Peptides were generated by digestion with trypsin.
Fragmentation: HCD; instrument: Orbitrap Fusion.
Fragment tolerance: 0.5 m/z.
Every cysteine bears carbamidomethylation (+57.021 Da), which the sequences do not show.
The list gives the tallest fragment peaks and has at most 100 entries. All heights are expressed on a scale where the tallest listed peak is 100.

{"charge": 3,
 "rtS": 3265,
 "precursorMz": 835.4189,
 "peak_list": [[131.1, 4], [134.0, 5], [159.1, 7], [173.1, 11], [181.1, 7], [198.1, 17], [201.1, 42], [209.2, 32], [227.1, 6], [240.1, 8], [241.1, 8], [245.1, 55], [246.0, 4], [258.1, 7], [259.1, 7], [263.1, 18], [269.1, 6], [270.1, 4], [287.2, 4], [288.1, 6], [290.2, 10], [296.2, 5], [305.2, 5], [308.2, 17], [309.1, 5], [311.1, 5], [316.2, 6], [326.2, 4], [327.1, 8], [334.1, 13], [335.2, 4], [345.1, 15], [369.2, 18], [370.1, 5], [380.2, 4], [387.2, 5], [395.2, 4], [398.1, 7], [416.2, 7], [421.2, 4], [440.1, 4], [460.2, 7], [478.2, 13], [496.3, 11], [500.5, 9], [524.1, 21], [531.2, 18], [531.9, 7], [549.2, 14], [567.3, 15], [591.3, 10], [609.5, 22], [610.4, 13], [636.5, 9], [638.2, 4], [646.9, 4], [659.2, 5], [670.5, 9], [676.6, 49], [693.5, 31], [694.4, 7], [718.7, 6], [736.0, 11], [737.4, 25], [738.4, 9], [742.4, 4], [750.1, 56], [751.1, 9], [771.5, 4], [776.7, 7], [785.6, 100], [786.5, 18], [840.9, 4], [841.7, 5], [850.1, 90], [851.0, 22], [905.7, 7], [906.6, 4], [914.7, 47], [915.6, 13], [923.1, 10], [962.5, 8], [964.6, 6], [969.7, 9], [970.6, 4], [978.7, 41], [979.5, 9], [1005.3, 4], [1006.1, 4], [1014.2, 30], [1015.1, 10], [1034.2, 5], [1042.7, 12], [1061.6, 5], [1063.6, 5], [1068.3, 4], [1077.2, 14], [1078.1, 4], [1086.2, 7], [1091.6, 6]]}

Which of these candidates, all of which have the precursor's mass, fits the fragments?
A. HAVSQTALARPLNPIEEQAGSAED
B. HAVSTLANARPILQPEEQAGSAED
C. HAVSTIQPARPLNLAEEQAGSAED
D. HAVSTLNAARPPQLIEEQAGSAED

The answer is C. b and y ion matches: 20 for A, 23 for B, 30 for C and 22 for D.

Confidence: near certain, 99%
Interpreted peaks:
- y1, 134.0
- y2, 263.1
- y3, 334.1
- y4, 421.2
- y5, 478.2
- y6, 549.2
- b2, 209.2
- b3, 308.2
- b4, 395.2
- b4 2+, 198.1
- b5, 496.3
- b6 2+, 305.2
- b7, 737.4
- b7 2+, 369.2
- b10, 1061.6
- b12 2+, 636.5
- b13 2+, 693.5
- b14 2+, 750.1
- b14 3+, 500.5
- b15 2+, 785.6
- b15 3+, 524.1
- b16 2+, 850.1
- b16 3+, 567.3
- b17 2+, 914.7
- b18 2+, 978.7
- b19 2+, 1014.2
- b19 3+, 676.6
- b20 2+, 1042.7
- b21 2+, 1086.2
- y2-H2O, 245.1
- y3-H2O, 316.2
- y5-H2O, 460.2
- b3-H2O, 290.2
- b6-H2O, 591.3
- b18-H2O 2+, 969.7
- b21-H2O 2+, 1077.2
- a2, 181.1
- y6-H2O or b10 2+, 531.2
- b7 13C, 738.4